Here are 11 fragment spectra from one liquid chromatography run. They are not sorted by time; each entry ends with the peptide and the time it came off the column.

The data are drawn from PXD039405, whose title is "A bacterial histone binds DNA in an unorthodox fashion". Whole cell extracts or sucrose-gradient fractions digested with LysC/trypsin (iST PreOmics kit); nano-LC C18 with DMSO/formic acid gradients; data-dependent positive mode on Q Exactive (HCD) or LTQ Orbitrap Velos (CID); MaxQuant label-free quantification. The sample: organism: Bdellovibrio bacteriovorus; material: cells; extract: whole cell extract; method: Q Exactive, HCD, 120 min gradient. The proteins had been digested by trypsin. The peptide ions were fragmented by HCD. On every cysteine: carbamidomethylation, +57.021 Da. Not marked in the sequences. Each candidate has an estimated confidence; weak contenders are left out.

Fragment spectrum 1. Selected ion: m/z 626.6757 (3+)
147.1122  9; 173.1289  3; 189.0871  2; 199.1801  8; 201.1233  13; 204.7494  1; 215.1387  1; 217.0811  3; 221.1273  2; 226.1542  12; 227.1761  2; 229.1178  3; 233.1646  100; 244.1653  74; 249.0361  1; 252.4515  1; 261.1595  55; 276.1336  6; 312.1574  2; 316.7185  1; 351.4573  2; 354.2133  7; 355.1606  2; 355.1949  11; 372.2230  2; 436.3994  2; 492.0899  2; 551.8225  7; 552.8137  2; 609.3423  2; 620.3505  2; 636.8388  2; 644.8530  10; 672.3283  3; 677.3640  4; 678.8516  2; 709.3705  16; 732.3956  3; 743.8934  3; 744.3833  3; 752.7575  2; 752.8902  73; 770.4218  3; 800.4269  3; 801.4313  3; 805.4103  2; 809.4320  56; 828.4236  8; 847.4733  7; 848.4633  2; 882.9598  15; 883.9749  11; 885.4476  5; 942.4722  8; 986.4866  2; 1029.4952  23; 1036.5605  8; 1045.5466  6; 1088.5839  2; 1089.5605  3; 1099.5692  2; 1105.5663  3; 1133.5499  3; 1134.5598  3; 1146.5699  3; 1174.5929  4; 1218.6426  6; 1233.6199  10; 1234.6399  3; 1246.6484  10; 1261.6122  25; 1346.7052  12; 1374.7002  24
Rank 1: LFISEADRVGIGTFQPK (99%)
Fragment ions: 147.11 -> y(1); 173.13 -> internal-IS-CO; 189.09 -> internal-SE-CO; 201.12 -> internal-IS; 217.08 -> internal-SE; 226.15 -> y(2)-H2O; 233.16 -> a(2); 244.17 -> y(2); 261.16 -> b(2); 276.13 -> internal-FQ; 354.21 -> y(3)-H2O; 355.19 -> y(3)-NH3; 372.22 -> y(3); 551.82 -> y(10)++; 609.34 -> y(11)++; 620.35 -> y(5); 644.85 -> y(12)++; 677.36 -> y(6); 709.37 -> y(13)++; 743.89 -> y(14)-H2O++; 744.38 -> y(14)-NH3++; 752.89 -> y(14)++; 800.43 -> y(15)-H2O++; 809.43 -> y(15)++; 847.47 -> y(8); 882.96 -> y(16)++; 1088.58 -> b(10)
RT (min): 109.4

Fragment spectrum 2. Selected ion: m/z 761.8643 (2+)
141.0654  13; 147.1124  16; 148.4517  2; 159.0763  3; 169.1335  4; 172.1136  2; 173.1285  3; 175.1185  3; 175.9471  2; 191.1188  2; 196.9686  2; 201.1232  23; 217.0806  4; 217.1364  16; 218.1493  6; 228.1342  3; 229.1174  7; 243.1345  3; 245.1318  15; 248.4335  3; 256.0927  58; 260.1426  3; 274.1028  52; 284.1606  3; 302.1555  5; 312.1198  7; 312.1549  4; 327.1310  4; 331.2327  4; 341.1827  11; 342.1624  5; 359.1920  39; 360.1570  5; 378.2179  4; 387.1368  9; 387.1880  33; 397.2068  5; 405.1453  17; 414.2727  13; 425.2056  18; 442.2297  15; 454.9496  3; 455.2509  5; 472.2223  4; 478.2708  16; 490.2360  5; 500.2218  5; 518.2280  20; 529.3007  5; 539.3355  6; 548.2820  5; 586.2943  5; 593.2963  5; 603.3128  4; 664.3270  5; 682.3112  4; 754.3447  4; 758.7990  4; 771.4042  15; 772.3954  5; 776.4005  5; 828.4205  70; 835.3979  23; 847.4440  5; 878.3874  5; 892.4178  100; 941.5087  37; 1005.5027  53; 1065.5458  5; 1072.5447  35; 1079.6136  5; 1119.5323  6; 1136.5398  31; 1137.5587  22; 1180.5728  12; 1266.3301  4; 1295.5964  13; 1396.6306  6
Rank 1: GTDIMLGGNADM[+15.9949]LAK (99%)
Fragment ions: 141.07 -> b(2)-H2O; 147.11 -> y(1); 159.08 -> b(2); 201.12 -> y(2)-NH3; 217.08 -> internal-TD; 217.14 -> internal-IM-CO; 218.15 -> y(2); 228.13 -> internal-LGG; 229.12 -> internal-DI; 245.13 -> internal-IM; 256.09 -> b(3)-H2O; 274.10 -> b(3); 302.16 -> internal-MLG; 331.23 -> y(3); 359.19 -> a(4); 360.16 -> internal-DIM; 387.19 -> b(4); 414.27 -> y(4)-CH4SO; 478.27 -> y(4); 490.24 -> a(5); 500.22 -> b(5)-H2O; 518.23 -> b(5); 529.30 -> y(5)-CH4SO; 593.30 -> y(5); 664.33 -> y(6); 828.42 -> y(9)-CH4SO; 835.40 -> y(8); 892.42 -> y(9); 941.51 -> y(10)-CH4SO; 1005.50 -> y(10); 1072.54 -> y(11)-CH4SO; 1136.54 -> y(11)
RT (min): 93.5

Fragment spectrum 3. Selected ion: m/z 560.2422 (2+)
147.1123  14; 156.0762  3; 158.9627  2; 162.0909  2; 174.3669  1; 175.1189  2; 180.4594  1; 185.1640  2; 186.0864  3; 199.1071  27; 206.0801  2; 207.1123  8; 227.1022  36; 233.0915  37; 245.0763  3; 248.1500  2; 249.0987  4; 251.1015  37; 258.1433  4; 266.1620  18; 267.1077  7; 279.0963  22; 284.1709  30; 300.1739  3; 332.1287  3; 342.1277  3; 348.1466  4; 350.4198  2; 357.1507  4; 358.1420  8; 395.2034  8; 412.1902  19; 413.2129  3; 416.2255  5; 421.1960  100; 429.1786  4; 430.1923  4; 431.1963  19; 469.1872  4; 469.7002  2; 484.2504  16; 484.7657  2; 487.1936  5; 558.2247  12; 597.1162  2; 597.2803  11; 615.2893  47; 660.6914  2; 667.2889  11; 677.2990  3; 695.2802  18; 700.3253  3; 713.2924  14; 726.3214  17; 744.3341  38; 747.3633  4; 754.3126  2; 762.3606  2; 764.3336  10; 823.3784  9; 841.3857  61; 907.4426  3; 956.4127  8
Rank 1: YDPEMAEHK (99%)
Fragment ions: 147.11 -> y(1); 199.11 -> internal-PE-CO; 227.10 -> internal-PE; 249.10 -> internal-EH-H2O; 251.10 -> a(2); 266.16 -> y(2)-H2O; 267.11 -> internal-EH; 279.10 -> b(2); 284.17 -> y(2); 332.13 -> internal-EMA; 342.13 -> internal-DPE; 358.14 -> b(3)-H2O; 395.20 -> y(3)-H2O; 412.19 -> y(7)-H2O++; 413.21 -> y(3); 421.20 -> y(7)++; 429.18 -> internal-PEMA; 469.19 -> internal-MAEH; 469.70 -> y(8)-H2O++; 484.25 -> y(4); 487.19 -> b(8)++; 558.22 -> internal-PEMAE; 597.28 -> y(5)-H2O; 615.29 -> y(5); 695.28 -> internal-PEMAEH; 726.32 -> y(6)-H2O; 744.33 -> y(6); 823.38 -> y(7)-H2O; 841.39 -> y(7); 956.41 -> y(8)
RT (min): 41.1

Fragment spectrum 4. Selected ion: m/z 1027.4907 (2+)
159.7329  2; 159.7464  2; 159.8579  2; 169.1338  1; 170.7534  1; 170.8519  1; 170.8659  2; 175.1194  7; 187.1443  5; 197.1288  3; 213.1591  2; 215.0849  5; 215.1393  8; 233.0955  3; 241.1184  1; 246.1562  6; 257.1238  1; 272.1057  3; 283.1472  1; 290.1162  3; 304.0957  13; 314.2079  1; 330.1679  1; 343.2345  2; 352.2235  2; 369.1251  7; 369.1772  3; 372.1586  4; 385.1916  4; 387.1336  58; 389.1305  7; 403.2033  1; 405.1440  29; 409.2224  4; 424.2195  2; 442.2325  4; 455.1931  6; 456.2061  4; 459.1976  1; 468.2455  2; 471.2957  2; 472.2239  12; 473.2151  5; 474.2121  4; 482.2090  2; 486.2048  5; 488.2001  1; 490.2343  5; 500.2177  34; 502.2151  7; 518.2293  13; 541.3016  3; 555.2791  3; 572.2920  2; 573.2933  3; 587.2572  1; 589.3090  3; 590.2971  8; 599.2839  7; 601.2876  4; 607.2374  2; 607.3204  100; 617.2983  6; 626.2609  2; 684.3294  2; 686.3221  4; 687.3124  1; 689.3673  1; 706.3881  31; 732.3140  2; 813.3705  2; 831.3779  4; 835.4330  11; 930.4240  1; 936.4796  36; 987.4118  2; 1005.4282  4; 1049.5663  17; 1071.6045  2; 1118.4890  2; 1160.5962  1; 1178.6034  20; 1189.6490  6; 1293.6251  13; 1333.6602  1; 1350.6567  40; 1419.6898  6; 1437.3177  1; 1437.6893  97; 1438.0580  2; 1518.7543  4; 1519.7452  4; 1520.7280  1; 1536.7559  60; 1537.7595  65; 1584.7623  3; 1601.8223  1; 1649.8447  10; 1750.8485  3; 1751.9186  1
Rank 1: DGMTIVSGDEITEVPTYAR (99%)
Fragment ions: 169.13 -> internal-VP-CO; 175.12 -> y(1); 187.14 -> internal-TI-CO; 197.13 -> internal-VP; 213.16 -> internal-IV; 215.08 -> internal-MT-H2O; 215.14 -> internal-TI; 233.10 -> internal-MT; 246.16 -> y(2); 272.11 -> internal-GMT-H2O; 290.12 -> internal-GMT; 304.10 -> b(3); 314.21 -> internal-TIV; 330.17 -> internal-TEV; 387.13 -> b(4)-H2O; 389.13 -> internal-SGDE; 403.20 -> internal-GMTI; 405.14 -> b(4); 409.22 -> y(3); 490.23 -> a(5); 500.22 -> b(5)-H2O; 518.23 -> b(5); 589.31 -> y(5)-H2O; 590.30 -> y(5)-NH3; 599.28 -> b(6)-H2O; 607.32 -> y(5); 617.30 -> b(6); 686.32 -> b(7)-H2O; 689.37 -> y(6)-NH3; 706.39 -> y(6); 835.43 -> y(7); 936.48 -> y(8); 987.41 -> b(10)-H2O; 1005.43 -> b(10); 1049.57 -> y(9); 1160.60 -> y(10)-H2O; 1178.60 -> y(10); 1293.63 -> y(11); 1350.66 -> y(12); 1419.69 -> y(13)-H2O; 1437.69 -> y(13); 1518.75 -> y(14)-H2O; 1519.75 -> y(14)-NH3; 1536.76 -> y(14); 1537.76 -> y(14) 13C; 1649.84 -> y(15)
RT (min): 124.2

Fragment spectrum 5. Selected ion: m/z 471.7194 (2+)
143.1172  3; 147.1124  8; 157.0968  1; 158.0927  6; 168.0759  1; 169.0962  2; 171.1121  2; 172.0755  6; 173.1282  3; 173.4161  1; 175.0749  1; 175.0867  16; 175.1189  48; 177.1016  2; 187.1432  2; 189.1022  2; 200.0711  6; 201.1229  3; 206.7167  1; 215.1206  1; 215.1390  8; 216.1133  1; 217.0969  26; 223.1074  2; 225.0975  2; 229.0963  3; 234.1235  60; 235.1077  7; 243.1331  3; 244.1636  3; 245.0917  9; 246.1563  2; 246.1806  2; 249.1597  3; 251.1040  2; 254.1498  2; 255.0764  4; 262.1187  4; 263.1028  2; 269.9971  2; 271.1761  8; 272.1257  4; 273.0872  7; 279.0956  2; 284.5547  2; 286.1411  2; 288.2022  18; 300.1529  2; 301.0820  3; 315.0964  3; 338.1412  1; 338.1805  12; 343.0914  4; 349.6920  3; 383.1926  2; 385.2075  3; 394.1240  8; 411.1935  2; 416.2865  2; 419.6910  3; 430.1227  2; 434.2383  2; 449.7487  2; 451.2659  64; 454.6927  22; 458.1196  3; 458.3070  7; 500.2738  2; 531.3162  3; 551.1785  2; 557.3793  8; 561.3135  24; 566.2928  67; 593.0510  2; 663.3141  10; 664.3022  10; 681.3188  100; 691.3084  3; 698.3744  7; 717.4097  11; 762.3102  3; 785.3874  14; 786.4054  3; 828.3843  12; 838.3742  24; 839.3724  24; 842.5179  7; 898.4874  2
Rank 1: NFDDYIR (99%)
Fragment ions: 158.09 -> y(1)-NH3; 175.12 -> y(1); 234.12 -> a(2); 235.11 -> internal-FD-CO; 245.09 -> b(2)-NH3; 251.10 -> internal-DY-CO; 262.12 -> b(2); 263.10 -> internal-FD; 271.18 -> y(2)-NH3; 279.10 -> internal-DY; 288.20 -> y(2); 394.12 -> internal-DDY; 434.24 -> y(3)-NH3; 451.27 -> y(3); 566.29 -> y(4); 663.31 -> y(5)-H2O; 681.32 -> y(5); 828.38 -> y(6)
Likely interfering peptide: IEGLTLSHPAFAR [z=3] - 243.13 -> b(2); 246.16 -> y(2); 300.15 -> b(3); 561.31 -> y(5); 698.37 -> y(6); 898.49 -> y(8)
RT (min): 87.2

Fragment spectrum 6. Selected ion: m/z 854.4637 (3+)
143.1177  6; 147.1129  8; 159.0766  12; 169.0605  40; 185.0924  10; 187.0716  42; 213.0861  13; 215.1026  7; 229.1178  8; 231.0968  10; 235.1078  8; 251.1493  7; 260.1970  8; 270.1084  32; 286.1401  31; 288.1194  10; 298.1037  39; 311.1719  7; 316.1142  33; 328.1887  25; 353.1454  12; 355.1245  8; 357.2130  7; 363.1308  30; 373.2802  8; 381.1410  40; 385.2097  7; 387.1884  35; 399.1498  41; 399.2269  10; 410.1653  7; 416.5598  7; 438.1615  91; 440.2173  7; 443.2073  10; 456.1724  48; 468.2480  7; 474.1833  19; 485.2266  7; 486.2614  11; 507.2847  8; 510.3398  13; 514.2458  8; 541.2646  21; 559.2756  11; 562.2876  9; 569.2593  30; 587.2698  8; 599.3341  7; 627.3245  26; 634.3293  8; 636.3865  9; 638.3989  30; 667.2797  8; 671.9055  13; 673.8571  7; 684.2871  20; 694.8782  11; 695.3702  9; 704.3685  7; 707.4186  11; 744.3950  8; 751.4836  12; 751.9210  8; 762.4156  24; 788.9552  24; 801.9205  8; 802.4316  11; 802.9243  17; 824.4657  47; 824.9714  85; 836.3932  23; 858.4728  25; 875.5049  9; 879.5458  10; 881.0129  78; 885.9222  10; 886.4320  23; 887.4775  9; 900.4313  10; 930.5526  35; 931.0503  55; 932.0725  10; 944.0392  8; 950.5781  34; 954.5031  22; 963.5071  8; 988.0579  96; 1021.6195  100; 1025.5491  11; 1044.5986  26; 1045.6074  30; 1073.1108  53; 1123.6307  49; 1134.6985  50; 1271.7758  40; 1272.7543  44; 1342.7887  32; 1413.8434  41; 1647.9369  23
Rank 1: EGETGIDVIAYAAHIAAQLGAHIIK (99%)
Fragment ions: 147.11 -> y(1); 159.08 -> a(2); 169.06 -> b(2)-H2O; 187.07 -> b(2); 213.09 -> internal-ET-H2O; 215.10 -> internal-DV; 229.12 -> internal-ID; 231.10 -> internal-ET; 235.11 -> internal-AY; 251.15 -> internal-HI; 260.20 -> y(2); 286.14 -> internal-GID; 288.12 -> a(3); 298.10 -> b(3)-H2O; 316.11 -> b(3); 328.19 -> internal-IDV; 373.28 -> y(3); 385.21 -> internal-GIDV; 387.19 -> internal-TGID; 399.15 -> b(4)-H2O; 399.23 -> internal-DVIA; 443.21 -> internal-YAAH; 456.17 -> b(5)-H2O; 474.18 -> b(5); 510.34 -> y(4); 559.28 -> a(6); 569.26 -> b(6)-H2O; 587.27 -> b(6); 636.39 -> y(12)++; 638.40 -> y(6); 671.91 -> y(13)++; 684.29 -> b(7)-H2O; 707.42 -> y(14)++; 751.48 -> y(7); 788.96 -> y(15)++; 824.47 -> y(16)++; 824.97 -> y(16)++ 13C; 879.55 -> y(8); 881.01 -> y(17)++; 930.55 -> y(18)++; 931.05 -> y(18)++ 13C; 950.58 -> y(9); 988.06 -> y(19)++; 1021.62 -> y(10); 1044.60 -> y(20)++; 1073.11 -> y(21)++; 1123.63 -> y(22)++; 1134.70 -> y(11); 1271.78 -> y(12); 1342.79 -> y(13); 1413.84 -> y(14); 1647.94 -> y(16)
RT (min): 140.9

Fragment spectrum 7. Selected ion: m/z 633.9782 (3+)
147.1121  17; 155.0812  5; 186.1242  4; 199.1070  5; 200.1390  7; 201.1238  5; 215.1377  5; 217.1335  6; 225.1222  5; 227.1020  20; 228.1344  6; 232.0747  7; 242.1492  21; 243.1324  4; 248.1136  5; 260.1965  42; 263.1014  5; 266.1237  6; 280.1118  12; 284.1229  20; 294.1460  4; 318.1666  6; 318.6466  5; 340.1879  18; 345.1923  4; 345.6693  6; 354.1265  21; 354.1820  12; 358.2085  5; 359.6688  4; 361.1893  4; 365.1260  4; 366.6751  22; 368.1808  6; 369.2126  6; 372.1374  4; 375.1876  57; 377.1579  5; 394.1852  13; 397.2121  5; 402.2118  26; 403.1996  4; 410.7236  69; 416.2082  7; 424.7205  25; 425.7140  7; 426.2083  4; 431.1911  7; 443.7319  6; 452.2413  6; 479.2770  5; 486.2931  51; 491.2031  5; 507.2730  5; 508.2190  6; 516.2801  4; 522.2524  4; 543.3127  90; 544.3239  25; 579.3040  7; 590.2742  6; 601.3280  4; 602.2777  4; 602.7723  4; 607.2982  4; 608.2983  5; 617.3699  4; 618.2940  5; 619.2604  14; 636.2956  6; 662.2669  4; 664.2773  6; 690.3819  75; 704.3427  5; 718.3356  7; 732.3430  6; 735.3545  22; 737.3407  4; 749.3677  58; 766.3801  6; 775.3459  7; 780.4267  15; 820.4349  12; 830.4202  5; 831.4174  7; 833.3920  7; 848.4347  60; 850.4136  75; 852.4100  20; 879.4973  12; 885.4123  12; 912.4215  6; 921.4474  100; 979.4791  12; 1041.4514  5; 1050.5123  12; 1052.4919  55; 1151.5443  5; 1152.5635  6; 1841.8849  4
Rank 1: IQQHQNVMACFGPELK (99%)
Fragment ions: 147.11 -> y(1); 155.08 -> internal-GP; 199.11 -> internal-PE-CO; 215.14 -> internal-EL-CO; 225.12 -> b(2)-NH3; 227.10 -> internal-PE; 232.07 -> internal-AC; 242.15 -> b(2); 243.13 -> internal-EL; 260.20 -> y(2); 266.12 -> internal-QH; 284.12 -> internal-GPE; 318.17 -> b(5)++; 340.19 -> internal-PEL; 365.13 -> internal-CFG; 366.68 -> b(6)-NH3++; 375.19 -> b(6)++; 394.19 -> internal-QQH; 416.21 -> b(7)-NH3++; 424.72 -> b(7)++; 425.71 -> y(7)++; 431.19 -> internal-FGPE; 486.29 -> y(4); 543.31 -> y(5); 618.29 -> b(5)-NH3; 690.38 -> y(6); 732.34 -> b(6)-NH3; 749.37 -> b(6); 830.42 -> b(7)-H2O; 831.42 -> b(7)-NH3; 833.39 -> y(7)-NH3; 848.43 -> b(7); 850.41 -> y(7); 885.41 -> y(15)-NH3++; 921.45 -> y(8); 979.48 -> b(8); 1050.51 -> b(9); 1052.49 -> y(9)
RT (min): 84.6

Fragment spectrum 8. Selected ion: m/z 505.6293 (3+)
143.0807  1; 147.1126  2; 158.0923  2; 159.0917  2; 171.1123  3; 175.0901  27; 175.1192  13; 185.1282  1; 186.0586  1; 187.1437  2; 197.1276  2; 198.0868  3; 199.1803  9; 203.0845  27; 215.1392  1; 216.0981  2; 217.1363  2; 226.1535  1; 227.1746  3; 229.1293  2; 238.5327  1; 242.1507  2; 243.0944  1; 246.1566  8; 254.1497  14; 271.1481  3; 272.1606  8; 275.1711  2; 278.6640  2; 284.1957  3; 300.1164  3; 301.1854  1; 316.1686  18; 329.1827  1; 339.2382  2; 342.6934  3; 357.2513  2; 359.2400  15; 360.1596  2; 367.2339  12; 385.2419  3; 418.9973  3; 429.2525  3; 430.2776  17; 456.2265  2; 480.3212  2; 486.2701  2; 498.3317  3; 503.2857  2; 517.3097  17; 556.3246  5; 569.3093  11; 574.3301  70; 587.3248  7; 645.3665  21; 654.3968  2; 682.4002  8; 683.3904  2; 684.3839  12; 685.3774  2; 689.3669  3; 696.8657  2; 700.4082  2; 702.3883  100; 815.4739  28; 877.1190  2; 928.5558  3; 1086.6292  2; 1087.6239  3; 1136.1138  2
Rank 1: AMLLGTLLGAGSALAR (99%)
Fragment ions: 158.09 -> y(1)-NH3; 171.11 -> internal-LG; 175.09 -> a(2); 175.12 -> y(1); 185.13 -> internal-AL; 187.14 -> internal-TL-CO; 197.13 -> internal-TL-H2O; 198.09 -> internal-AGS-H2O; 199.18 -> internal-LL-CO; 203.08 -> b(2); 215.14 -> internal-TL; 216.10 -> internal-AGS; 227.17 -> internal-LL; 229.13 -> y(2)-NH3; 242.15 -> internal-LGA; 246.16 -> y(2); 254.15 -> internal-LGT-H2O; 272.16 -> internal-LGT; 278.66 -> y(6)-H2O++; 284.20 -> internal-LLG; 316.17 -> b(3); 329.18 -> internal-GSAL; 342.69 -> y(8)-H2O++; 359.24 -> y(3); 385.24 -> internal-LLGT; 429.25 -> b(4); 430.28 -> y(4); 486.27 -> b(5); 517.31 -> y(5); 556.32 -> y(6)-H2O; 569.31 -> b(6)-H2O; 574.33 -> y(6); 587.32 -> b(6); 645.37 -> y(7); 682.40 -> b(7)-H2O; 684.38 -> y(8)-H2O; 700.41 -> b(7); 702.39 -> y(8); 815.47 -> y(9); 928.56 -> y(10); 1086.63 -> y(12); 1087.62 -> y(12) 13C
RT (min): 132.8

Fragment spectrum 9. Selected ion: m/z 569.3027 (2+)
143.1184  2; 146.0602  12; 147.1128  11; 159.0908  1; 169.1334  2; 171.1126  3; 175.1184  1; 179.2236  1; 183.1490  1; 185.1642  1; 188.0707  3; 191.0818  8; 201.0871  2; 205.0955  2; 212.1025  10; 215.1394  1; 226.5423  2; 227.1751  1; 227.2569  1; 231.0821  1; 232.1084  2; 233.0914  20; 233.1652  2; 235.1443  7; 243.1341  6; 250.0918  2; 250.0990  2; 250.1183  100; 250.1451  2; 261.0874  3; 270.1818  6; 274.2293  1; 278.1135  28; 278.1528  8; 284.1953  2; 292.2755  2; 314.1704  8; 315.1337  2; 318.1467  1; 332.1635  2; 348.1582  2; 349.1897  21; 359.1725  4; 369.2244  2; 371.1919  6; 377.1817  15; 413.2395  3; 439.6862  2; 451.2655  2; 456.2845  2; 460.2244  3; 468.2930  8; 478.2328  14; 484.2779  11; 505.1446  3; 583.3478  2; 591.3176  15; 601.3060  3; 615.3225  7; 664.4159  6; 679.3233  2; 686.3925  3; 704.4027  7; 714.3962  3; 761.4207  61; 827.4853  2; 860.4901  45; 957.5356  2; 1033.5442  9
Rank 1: NYVGLIEAMK (99%)
Fragment ions: 143.12 -> internal-GL-CO; 147.11 -> y(1); 171.11 -> internal-GL; 201.09 -> internal-EA; 215.14 -> internal-IE-CO; 227.18 -> internal-LI; 243.13 -> internal-IE; 250.12 -> a(2); 261.09 -> b(2)-NH3; 270.18 -> internal-VGL; 278.11 -> b(2); 278.15 -> y(2); 284.20 -> internal-GLI; 314.17 -> internal-IEA; 332.16 -> y(3)-NH3; 349.19 -> y(3); 359.17 -> b(3)-H2O; 377.18 -> b(3); 413.24 -> internal-GLIE; 460.22 -> y(4)-H2O; 478.23 -> y(4); 591.32 -> y(5); 686.39 -> y(6)-H2O; 704.40 -> y(6); 761.42 -> y(7); 860.49 -> y(8)
RT (min): 109.5

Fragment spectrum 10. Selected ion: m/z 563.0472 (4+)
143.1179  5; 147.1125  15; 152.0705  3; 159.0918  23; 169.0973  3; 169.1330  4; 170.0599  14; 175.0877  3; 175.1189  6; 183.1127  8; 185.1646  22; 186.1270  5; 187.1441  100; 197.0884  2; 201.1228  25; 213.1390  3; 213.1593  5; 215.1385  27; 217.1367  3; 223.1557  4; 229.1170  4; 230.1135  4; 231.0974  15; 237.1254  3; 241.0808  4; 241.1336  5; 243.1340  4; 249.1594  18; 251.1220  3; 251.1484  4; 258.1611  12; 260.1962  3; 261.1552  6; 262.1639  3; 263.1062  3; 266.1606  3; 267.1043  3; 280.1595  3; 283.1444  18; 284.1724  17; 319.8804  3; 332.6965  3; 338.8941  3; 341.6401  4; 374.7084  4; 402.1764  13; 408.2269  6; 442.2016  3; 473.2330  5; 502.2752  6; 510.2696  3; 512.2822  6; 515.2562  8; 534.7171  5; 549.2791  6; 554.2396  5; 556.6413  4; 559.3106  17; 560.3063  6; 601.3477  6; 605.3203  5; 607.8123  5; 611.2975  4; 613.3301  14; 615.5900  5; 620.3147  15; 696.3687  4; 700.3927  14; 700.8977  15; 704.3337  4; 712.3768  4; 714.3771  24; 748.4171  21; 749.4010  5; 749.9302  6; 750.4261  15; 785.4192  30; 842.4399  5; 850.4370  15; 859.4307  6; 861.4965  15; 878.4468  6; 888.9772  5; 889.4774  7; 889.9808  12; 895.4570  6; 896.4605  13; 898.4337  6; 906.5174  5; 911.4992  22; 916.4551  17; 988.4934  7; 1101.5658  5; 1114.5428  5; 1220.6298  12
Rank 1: TLEEPPAHVVFIMATTEVHK (99%)
Fragment ions: 147.11 -> y(1); 187.14 -> a(2); 215.14 -> b(2); 266.16 -> y(2)-H2O; 284.17 -> y(2); 502.28 -> internal-PPAHV; 512.28 -> y(4); 601.35 -> internal-PPAHVV; 613.33 -> y(5); 696.37 -> y(6)-H2O; 714.38 -> y(6); 785.42 -> y(7); 888.98 -> y(16)++; 889.48 -> y(16)++ 13C; 889.98 -> y(16)++ 13C2; 916.46 -> y(8); 1220.63 -> b(11)
RT (min): 107.3

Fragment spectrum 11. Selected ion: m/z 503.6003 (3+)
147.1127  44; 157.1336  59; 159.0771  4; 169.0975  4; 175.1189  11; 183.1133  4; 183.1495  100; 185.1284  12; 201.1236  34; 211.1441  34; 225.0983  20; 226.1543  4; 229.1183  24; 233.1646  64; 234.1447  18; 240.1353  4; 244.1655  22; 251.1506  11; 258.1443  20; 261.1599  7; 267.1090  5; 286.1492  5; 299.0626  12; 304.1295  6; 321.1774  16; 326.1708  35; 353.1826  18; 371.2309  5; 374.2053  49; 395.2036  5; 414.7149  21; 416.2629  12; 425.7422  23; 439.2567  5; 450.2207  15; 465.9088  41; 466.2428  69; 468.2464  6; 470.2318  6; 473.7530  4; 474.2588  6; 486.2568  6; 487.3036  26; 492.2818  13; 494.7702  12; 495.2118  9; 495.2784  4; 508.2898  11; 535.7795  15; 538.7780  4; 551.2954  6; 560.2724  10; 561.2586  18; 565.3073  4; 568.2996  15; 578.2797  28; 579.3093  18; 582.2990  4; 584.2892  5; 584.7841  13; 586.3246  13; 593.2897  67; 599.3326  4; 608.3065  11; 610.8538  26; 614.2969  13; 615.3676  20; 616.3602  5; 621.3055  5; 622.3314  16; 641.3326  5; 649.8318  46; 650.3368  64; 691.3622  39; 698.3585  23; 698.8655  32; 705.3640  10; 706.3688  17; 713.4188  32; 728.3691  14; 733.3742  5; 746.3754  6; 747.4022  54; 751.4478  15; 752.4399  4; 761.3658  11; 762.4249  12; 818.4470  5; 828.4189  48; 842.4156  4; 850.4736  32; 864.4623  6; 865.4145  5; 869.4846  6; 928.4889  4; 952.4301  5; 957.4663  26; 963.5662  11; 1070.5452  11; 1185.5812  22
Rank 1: LPIDIEHLQESSK (90%)
Fragment ions: 147.11 -> y(1); 183.15 -> a(2); 211.14 -> b(2); 234.14 -> y(2); 321.18 -> y(3); 326.17 -> internal-PID; 414.71 -> y(7)++; 439.26 -> b(4); 450.22 -> y(4); 465.91 -> y(12)+++; 466.24 -> y(12)+++ 13C; 470.23 -> y(8)-H2O++; 535.78 -> y(9)++; 560.27 -> y(5)-H2O; 561.26 -> y(5)-NH3; 568.30 -> internal-PIDIE; 578.28 -> y(5); 584.29 -> y(10)-H2O++; 584.78 -> y(10)-NH3++; 593.29 -> y(10)++; 649.83 -> y(11)++; 650.34 -> y(11)++ 13C; 691.36 -> y(6); 698.36 -> y(12)++; 698.87 -> y(12)++ 13C; 818.45 -> b(7); 828.42 -> y(7); 957.47 -> y(8); 1070.55 -> y(9); 1185.58 -> y(10)
RT (min): 92.4